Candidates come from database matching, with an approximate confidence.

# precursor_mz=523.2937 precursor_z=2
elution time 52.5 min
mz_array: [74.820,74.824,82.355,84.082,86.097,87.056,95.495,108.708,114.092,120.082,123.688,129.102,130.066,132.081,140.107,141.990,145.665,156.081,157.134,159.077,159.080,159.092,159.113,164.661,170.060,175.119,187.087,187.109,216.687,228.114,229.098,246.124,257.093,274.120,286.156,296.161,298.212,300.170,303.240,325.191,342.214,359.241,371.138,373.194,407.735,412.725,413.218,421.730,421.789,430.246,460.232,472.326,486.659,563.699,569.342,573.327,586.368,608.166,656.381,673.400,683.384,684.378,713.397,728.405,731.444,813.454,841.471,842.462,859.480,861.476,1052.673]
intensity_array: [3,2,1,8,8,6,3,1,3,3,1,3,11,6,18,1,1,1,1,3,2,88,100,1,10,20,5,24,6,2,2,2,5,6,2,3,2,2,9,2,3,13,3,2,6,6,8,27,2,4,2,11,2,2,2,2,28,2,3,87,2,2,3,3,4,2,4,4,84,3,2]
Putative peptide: SVWSNLK[+56.0262]R
Conf.: strong, 90%
Modified residues: propionylation on K7
Elemental formula: C47H76N14O13
Precursor error: +1.2 ppm
Cleavages seen: 6 of 7
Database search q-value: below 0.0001
Protein's organism: Homo sapiens
Ions assigned: 86.097 is L/I immonium | 87.056 is N immonium | 159.092 is W immonium | 159.113 is a2 | 175.119 is y1 | 187.109 is b2 | 246.124 is internal WS-CO | 274.120 is internal WS | 286.156 is internal VW | 298.212 is internal LK[+56.0262] | 342.214 is y2-NH3 | 359.241 is y2 | 421.730 is y6-NH3²⁺ | 430.246 is y6²⁺ | 472.326 is y3 | 569.342 is y4-NH3 | 586.368 is y4 | 656.381 is y5-NH3 | 673.400 is y5 | 841.471 is y6-H2O | 842.462 is y6-NH3 | 859.480 is y6

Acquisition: organism=Homo sapiens. The digest was prepared with trypsin. Spectra from Q Exactive HF, fragmentation method HCD.